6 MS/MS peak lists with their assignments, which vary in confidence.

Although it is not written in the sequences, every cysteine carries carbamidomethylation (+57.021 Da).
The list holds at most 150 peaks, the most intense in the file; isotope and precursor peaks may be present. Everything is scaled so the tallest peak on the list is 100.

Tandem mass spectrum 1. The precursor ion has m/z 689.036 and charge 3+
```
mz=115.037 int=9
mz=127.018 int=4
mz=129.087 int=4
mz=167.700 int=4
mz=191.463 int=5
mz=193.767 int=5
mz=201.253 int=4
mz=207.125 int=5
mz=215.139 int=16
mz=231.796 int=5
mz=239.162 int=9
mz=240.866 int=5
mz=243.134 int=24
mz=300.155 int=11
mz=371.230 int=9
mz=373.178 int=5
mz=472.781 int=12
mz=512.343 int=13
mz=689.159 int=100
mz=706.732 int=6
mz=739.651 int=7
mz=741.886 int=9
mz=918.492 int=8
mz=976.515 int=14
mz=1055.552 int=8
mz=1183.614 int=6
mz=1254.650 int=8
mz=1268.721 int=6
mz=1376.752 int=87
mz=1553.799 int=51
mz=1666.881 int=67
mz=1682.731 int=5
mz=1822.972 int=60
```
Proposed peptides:
- LEGVLAEVAQHYQDTLIR[+10.0083], probability 99%
Formula: C85[13C]6H147N21[15N]4O29; Intensity explained: 50%; Organism: Homo sapiens
Interpreted peaks:
- a2, 215.14
- b2, 243.13
- b3, 300.16
- y4, 512.34
- y12^2, 741.89
- y7, 918.49
- y17^2, 976.52
- y8, 1055.55
- y9, 1183.61
- y10, 1254.65
- y13, 1553.80
- y14, 1666.88
- y16, 1822.97

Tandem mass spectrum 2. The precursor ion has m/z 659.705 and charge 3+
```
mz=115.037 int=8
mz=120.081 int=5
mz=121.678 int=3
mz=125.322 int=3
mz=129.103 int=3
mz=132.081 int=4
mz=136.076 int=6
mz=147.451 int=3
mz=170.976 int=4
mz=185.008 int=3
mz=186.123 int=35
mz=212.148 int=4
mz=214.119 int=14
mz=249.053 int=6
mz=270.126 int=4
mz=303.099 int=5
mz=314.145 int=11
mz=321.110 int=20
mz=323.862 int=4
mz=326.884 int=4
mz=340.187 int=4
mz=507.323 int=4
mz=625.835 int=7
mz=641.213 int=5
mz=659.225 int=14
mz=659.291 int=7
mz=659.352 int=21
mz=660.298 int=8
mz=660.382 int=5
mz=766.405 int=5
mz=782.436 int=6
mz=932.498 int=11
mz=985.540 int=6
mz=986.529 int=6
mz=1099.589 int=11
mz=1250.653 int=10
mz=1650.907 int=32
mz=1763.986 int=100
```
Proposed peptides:
- NVLSLTNK[+8.0142]GEVFNELVGK[+8.0142], probability 70%
- something unlisted, probability 30%
Interpreted peaks:
- imm. F, 120.08
- a2, 186.12
- y2, 212.15
- b2, 214.12
- y14^2, 782.44
- y10, 1099.59
- y15, 1650.91
- y16, 1763.99

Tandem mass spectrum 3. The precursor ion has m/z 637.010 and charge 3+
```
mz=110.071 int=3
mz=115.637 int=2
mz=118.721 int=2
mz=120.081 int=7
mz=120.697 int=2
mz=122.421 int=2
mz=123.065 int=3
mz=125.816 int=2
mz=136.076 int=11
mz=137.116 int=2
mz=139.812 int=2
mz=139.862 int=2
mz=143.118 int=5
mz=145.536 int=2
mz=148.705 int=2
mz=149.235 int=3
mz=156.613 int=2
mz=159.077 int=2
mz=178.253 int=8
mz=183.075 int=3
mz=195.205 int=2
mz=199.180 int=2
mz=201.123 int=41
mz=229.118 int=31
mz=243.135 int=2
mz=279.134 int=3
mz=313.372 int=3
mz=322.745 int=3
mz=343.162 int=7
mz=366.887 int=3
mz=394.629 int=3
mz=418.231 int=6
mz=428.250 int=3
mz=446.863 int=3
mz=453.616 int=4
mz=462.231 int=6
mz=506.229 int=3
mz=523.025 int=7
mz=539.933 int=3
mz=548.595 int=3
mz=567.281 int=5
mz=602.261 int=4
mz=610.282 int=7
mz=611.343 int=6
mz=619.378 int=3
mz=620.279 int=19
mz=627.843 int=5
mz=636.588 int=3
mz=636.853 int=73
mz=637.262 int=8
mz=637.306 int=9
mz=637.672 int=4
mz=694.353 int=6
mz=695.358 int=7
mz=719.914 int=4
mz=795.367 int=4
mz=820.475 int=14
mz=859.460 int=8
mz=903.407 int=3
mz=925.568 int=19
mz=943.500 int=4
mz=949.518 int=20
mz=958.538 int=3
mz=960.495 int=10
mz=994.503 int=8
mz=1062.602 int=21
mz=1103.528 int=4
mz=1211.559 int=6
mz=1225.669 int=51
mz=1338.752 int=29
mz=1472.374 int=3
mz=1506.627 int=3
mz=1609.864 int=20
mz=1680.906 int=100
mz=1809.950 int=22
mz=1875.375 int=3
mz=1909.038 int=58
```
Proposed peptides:
- VEAGDVIYIEANSGAVK[+8.0142]R[+10.0083], probability 85%
- something unlisted, probability 15%
Formula: C70[13C]12H135N17[15N]6O28; Intensity explained: 48%; Organism: Homo sapiens
Interpreted peaks:
- imm. Y, 136.08
- a2, 201.12
- b2, 229.12
- int(IE), 243.14
- int(AGDV), 343.16
- y8, 820.48
- y9, 949.52
- b9, 960.50
- y10, 1062.60
- y11, 1225.67
- y12, 1338.75
- y15, 1609.86
- y16, 1680.91
- y17, 1809.95

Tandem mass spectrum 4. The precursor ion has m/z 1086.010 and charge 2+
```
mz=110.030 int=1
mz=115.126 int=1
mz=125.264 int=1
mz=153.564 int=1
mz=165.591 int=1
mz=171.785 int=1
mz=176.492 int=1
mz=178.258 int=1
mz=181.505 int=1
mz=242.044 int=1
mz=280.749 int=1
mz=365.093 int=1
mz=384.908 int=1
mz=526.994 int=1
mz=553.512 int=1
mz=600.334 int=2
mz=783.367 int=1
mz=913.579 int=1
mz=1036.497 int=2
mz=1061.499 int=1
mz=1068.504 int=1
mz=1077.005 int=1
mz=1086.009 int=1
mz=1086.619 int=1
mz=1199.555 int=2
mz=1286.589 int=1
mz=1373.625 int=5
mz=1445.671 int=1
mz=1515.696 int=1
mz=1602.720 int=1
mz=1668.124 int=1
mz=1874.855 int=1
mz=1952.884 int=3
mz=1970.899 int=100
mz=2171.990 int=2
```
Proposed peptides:
- LSPPSSSAASSYSFSDLNSTR[+10.0083], probability 90%
Formula: C85[13C]6H141N21[15N]4O36; Intensity explained: 89%; Organism: Homo sapiens
Interpreted peaks:
- y5, 600.33
- y9, 1036.50
- precursor-H2O^2, 1077.01
- precursor^2, 1086.01
- y10, 1199.56
- y11, 1286.59
- y12, 1373.63
- y14, 1515.70
- y15, 1602.72
- y19-H2O, 1952.88
- y19, 1970.90

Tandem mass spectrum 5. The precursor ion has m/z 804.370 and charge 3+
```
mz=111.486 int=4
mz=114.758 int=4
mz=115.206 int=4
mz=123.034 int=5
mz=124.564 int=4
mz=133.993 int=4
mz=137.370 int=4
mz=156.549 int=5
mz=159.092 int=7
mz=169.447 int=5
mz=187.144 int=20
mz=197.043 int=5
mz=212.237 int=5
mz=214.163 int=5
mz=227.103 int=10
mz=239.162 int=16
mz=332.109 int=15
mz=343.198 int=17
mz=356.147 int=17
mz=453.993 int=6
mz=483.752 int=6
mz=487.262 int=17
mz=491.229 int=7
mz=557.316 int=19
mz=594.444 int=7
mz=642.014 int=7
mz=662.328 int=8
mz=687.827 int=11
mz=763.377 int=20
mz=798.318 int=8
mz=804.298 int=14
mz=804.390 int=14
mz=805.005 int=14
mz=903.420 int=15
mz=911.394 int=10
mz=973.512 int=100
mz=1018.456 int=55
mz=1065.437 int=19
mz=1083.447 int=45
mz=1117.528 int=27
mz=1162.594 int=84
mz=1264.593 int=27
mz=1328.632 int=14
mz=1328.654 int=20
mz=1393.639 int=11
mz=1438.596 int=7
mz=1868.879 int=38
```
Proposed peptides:
- ESGHSNWLGDPEEPLTGFSWR[+10.0083], probability 90%
Formula: C101[13C]6H149N25[15N]4O35; Intensity explained: 35%; Organism: Homo sapiens
Interpreted peaks:
- imm. W, 159.09
- int(PEE), 356.15
- y8^2, 487.26
- y5, 662.33
- y6, 763.38
- b7, 798.32
- b8, 911.39
- y8, 973.51
- b10-H2O, 1065.44
- b10, 1083.45
- y11, 1328.65
- b13, 1438.60

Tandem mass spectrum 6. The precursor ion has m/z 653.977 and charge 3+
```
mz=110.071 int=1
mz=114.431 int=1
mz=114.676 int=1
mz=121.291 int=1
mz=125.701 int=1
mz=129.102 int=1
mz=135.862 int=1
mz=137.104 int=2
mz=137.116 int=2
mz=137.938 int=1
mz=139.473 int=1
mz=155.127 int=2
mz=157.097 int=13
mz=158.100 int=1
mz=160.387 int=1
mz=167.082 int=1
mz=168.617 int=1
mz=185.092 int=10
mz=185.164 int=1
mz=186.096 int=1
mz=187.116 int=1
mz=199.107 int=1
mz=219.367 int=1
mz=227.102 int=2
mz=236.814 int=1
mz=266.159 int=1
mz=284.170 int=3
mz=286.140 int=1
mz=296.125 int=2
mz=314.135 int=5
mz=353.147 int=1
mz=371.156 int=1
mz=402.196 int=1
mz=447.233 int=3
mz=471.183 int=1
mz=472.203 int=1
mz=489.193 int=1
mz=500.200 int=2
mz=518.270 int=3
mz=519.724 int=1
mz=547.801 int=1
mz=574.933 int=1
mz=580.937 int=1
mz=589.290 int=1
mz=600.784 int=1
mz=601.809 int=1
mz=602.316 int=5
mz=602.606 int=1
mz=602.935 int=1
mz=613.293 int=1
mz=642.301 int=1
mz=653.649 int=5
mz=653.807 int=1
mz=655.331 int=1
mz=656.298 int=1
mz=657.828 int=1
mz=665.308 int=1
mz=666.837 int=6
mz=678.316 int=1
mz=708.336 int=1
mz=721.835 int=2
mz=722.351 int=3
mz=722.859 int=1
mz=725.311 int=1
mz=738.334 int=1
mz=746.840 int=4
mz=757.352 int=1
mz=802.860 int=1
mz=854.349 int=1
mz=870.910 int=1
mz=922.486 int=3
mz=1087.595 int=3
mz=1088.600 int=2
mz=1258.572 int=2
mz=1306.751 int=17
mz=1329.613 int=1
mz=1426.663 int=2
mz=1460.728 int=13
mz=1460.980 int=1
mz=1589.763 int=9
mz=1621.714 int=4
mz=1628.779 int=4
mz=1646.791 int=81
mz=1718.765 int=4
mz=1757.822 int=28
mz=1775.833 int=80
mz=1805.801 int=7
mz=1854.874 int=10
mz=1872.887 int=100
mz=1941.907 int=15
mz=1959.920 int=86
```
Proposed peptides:
- SPEGEQEDR[+10.0083]PGLHAYEK[+8.0142], probability 99%
Formula: C70[13C]12H124N18[15N]6O31; Intensity explained: 86%; Organism: Homo sapiens
Interpreted peaks:
- imm. H, 110.07
- y1-H2O, 137.12
- y1, 155.13
- a2, 157.10
- a2 M+1, 158.10
- b2-H2O, 167.08
- b2, 185.09
- b2 M+1, 186.10
- int(PE-CO), 199.11
- int(PE), 227.10
- y2-H2O, 266.16
- y2, 284.17
- a3, 286.14
- b3-H2O, 296.13
- b3, 314.14
- b4-H2O, 353.15
- b4, 371.16
- y3, 447.23
- a5, 472.20
- b5, 500.20
- y4, 518.27
- b9^2, 519.72
- y10^2, 602.32
- y11-H2O^2, 657.83
- y11^2, 666.84
- b13^2, 721.84
- y12-NH3^2, 722.35
- y12-NH3^2 M+1, 722.86
- b14^2, 757.35
- y8, 922.49
- y12, 1460.73
- y13, 1589.76
- y14-H2O, 1628.78
- y14, 1646.79
- y15-H2O, 1757.82
- y15, 1775.83
- b16, 1805.80
- y16-H2O, 1854.87
- y16, 1872.89
- precursor, 1959.92

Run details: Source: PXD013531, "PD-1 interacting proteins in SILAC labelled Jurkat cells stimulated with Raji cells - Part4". The sample was sourced from Homo sapiens. The proteins were cleaved with trypsin. MS/MS acquired on Orbitrap Fusion Lumos. These are deconvoluted peaks, so an ion of higher charge, the precursor included, can appear at its 1+ m/z.